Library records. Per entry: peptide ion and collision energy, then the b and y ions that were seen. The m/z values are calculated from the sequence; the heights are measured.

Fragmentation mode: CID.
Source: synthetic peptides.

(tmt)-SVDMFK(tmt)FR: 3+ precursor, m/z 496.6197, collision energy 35
<peaks>
479.28 100 "y5++"
531.30 47 "b3"
583.84 11 "b6++"
657.37 8 "b7++"
662.34 4 "b4"
175.12 2 "y1"
416.27 2 "b2"
317.20 1 "b1"
413.76 1 "y4++"
536.79 1 "y6++"
586.33 1 "y7++"
809.41 1 "b5"
</peaks>

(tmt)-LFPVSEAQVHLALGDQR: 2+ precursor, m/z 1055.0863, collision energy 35
<peaks>
1619.85 100 "y15"
1807.00 60 "b15"
909.49 51 "y8"
490.32 49 "b2"
1200.68 40 "b9"
1423.73 33 "y13"
1766.92 32 "y16"
343.25 30 "b1"
659.35 29 "y6"
1207.65 29 "y11"
1337.74 28 "b10"
1101.61 27 "b8"
772.43 26 "y7"
1450.83 26 "b11"
883.96 23 "y16++"
1008.56 20 "y9"
303.18 18 "y2"
588.31 18 "y5"
902.52 18 "b6"
973.56 17 "b7"
1522.80 17 "y14"
686.44 16 "b4"
810.43 16 "y15++"
761.43 15 "b12++"
968.03 15 "b16++"
1634.95 15 "b13"
817.98 14 "b13++"
773.48 13 "b5"
904.00 13 "b15++"
1521.86 13 "b12"
1336.70 12 "y12"
1136.62 10 "y10"
725.92 8 "b11++"
712.37 7 "y13++"
1935.05 7 "b16"
587.38 6 "b3"
669.37 6 "b10++"
475.23 4 "y4"
604.33 2 "y11++"
846.49 2 "b14++"
418.20 1 "y3"
761.90 1 "y14++"
1691.97 1 "b14"
</peaks>

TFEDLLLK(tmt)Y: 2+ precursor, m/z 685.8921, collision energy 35
<peaks>
595.36 100 "b8++"
539.34 32 "y2"
652.42 11 "y3"
719.36 6 "b6"
832.45 6 "b7"
606.28 3 "b5"
765.51 3 "y4"
493.19 1 "b4"
</peaks>

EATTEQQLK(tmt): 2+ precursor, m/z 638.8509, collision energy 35
<peaks>
376.28 100 "y1"
489.36 57 "y2"
617.42 44 "y3"
745.48 39 "y4"
538.81 37 "y7++"
901.43 24 "b8"
874.52 14 "y5"
488.29 13 "y6++"
788.34 11 "b7"
532.22 10 "b5"
975.57 8 "y6"
574.33 7 "y8++"
373.24 5 "y4++"
660.28 5 "b6"
437.76 3 "y5++"
403.18 2 "b4"
1076.61 2 "y7"
302.13 1 "b3"
</peaks>

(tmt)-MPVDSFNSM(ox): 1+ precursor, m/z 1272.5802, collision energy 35
<peaks>
672.36 100 "b4"
912.38 44 "y8"
1107.53 40 "b8"
1020.50 27 "b7"
906.46 19 "b6"
759.39 12 "b5"
557.33 9 "b3"
361.21 3 "b1"
458.26 1 "b2"
601.23 1 "y5"
</peaks>

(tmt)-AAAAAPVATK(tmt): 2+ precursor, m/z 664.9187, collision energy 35
<peaks>
744.48 100 "y5"
585.36 88 "b5"
514.32 46 "b4"
647.43 34 "y4"
815.52 30 "y6"
443.28 27 "b3"
376.28 22 "y1"
886.56 22 "y7"
477.32 17 "y2"
372.24 16 "b2"
1028.63 16 "y9"
548.36 14 "y3"
957.59 14 "y8"
301.21 12 "b1"
514.82 12 "y9++"
852.51 9 "b8"
781.48 8 "b7"
953.56 7 "b9"
443.78 5 "y7++"
372.74 4 "y5++"
682.41 4 "b6"
479.30 1 "y8++"
</peaks>

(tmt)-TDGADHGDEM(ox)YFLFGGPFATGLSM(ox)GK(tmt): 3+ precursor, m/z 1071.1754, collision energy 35
<peaks>
792.83 100 "b12++"
849.37 95 "b13++"
719.29 52 "b11++"
979.93 52 "b16++"
922.90 51 "b14++"
938.52 46 "y7"
837.47 44 "y6"
1367.72 41 "y12"
1253.68 34 "y10"
951.41 33 "b15++"
1009.55 30 "y8"
1137.50 29 "b19++"
1101.99 28 "b18++"
637.76 24 "b10++"
667.36 24 "y4"
1028.45 24 "b17++"
689.33 22 "b5"
1310.70 22 "y11"
826.39 19 "b6"
1514.79 19 "y13"
998.44 18 "b8"
627.34 17 "y10++"
1274.52 17 "b10"
433.30 13 "y2"
446.24 12 "b2"
564.24 10 "b9++"
1216.54 10 "b21++"
499.72 9 "b8++"
780.45 9 "y5"
684.36 8 "y12++"
1156.62 8 "y9"
376.28 7 "y1"
580.33 7 "y3"
1127.48 7 "b9"
1383.64 7 "y24++"
814.44 6 "y14++"
883.41 6 "b7"
969.51 6 "y16++"
1043.02 6 "y17++"
1697.73 6 "b13"
574.30 5 "b4"
655.85 5 "y11++"
757.90 5 "y13++"
1188.03 5 "b20++"
1273.08 5 "b22++"
1316.60 5 "b23++"
1418.63 5 "b25++"
1437.58 5 "b11"
1627.87 5 "y14"
1958.84 5 "b16"
887.97 4 "y15++"
1584.65 4 "b12"
1844.80 4 "b14"
1165.06 3 "y19++"
1193.57 3 "y20++"
1319.61 3 "y22++"
331.22 2 "b1"
442.21 2 "b7++"
503.27 2 "b3"
505.28 2 "y8++"
1107.54 2 "y18++"
1262.10 2 "y21++"
1390.11 2 "b24++"
1774.94 2 "y15"
1901.82 2 "b15"
413.70 1 "b6++"
469.76 1 "y7++"
578.82 1 "y9++"
1355.13 1 "y23++"
1441.15 1 "y25++"
</peaks>

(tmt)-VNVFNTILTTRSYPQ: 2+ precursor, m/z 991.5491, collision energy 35
<peaks>
918.51 100 "b14++"
869.99 70 "b13++"
788.46 39 "b12++"
827.43 35 "y14++"
904.51 28 "b6"
965.51 20 "y8"
1130.68 18 "b8"
803.46 17 "b5"
443.28 16 "b2"
1017.59 16 "b7"
542.35 15 "b3"
1653.86 14 "y14"
689.42 13 "b4"
852.42 13 "y7"
1440.75 13 "y12"
329.24 10 "b1"
744.94 10 "b11++"
1179.64 10 "y10"
1293.68 10 "y11"
650.33 9 "y5"
751.37 9 "y6"
1231.72 8 "b9"
1738.97 8 "b13"
1078.59 7 "y9"
647.34 4 "y11++"
770.41 4 "y13++"
1539.82 4 "y13"
407.19 3 "y3"
1332.77 3 "b10"
720.88 2 "y12++"
590.32 1 "y10++"
</peaks>